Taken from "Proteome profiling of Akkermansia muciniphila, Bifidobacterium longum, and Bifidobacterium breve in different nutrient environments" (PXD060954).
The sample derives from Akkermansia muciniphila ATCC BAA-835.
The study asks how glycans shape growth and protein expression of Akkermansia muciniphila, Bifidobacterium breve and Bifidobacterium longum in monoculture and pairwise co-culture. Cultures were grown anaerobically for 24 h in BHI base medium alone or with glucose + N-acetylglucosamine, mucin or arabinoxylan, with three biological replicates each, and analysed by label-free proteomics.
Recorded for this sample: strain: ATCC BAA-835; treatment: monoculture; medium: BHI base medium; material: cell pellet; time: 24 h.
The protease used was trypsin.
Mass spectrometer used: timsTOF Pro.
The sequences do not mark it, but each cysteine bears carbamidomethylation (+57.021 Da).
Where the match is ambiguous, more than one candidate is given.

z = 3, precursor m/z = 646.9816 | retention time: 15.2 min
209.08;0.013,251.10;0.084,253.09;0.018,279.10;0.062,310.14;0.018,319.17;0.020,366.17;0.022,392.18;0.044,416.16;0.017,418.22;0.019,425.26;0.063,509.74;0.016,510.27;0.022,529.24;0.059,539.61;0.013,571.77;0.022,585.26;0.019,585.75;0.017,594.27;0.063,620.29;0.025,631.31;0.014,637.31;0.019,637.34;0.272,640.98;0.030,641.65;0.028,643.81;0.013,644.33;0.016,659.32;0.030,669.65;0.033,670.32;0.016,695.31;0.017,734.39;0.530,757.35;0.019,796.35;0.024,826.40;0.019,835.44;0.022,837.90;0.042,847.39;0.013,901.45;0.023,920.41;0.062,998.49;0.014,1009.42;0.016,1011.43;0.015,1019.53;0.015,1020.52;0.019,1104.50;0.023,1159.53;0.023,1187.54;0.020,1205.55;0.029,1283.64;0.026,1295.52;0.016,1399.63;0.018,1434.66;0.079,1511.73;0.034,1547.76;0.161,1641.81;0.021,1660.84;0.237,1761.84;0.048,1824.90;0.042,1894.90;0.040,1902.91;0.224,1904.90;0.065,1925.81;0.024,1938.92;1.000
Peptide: DYILDHYPSTPPDHIR, 0.99
Modifications: none
Calculated monoisotopic mass: 1937.9272 Da
Precursor error: -2.2 ppm
Explained intensity: 75%
Cleavages seen: 11 of 15
From protein: Glycosyl transferase group 1 (Amuc_0442, B2UNG8)
Protein positions: 142-157
Residues the ladder does not order: D1-Y2, P8-S9, H14-R16
Annotation:
m/z 251.10: a2
m/z 253.09: int DH
m/z 279.10: b2
m/z 310.14: int PPD
m/z 319.17: y5++
m/z 366.17: int LDH
m/z 392.18: b3
m/z 416.16: int DHY
m/z 418.22: y7++
m/z 425.26: y3
m/z 510.27: y9++
m/z 529.24: int LDHY
m/z 594.27: b10-H2O++
m/z 620.29: b5
m/z 637.34: y5
m/z 640.98: precursor-H2O+++
m/z 734.39: y6
m/z 757.35: b6
m/z 835.44: y7
m/z 920.41: b7
m/z 1019.53: y9
m/z 1104.50: b9
m/z 1187.54: b10-H2O
m/z 1205.55: b10
m/z 1399.63: b12
m/z 1434.66: y12
m/z 1547.76: y13
m/z 1660.84: y14
m/z 1938.92: precursor